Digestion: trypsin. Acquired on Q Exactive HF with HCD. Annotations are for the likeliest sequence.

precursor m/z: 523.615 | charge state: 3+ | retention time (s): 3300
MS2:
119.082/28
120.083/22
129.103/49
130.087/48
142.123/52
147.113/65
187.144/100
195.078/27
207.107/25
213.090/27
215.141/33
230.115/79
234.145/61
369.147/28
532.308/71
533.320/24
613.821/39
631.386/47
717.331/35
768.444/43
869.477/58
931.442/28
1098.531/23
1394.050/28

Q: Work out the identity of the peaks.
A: a2 (187.14); int. TQ (230.12); y5 (532.31); y1 (147.11); y2 (234.15); y8 (869.48); y1-H2O (129.10); y1-NH3 (130.09); y6 (631.39); y7 (768.44); y11++ (613.82); b2 (215.14)

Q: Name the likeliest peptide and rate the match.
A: ITQEEVTHVANLSK
Certainty: 99%

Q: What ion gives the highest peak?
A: m/z 187.144 = a2; the first 2 residues (IT), charge 1+, minus CO.

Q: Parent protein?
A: Aspartyl/glutamyl-tRNA(Asn/Gln) amidotransferase subunit C (gatC, Q04M40, Streptococcus pneumoniae), residues 3 to 16.

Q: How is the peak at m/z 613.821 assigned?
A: m/z: 613.821 | Ion: y11++ | Description: the last 11 residues (EEVTHVANLSK), charge 2+

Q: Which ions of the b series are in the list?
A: b2.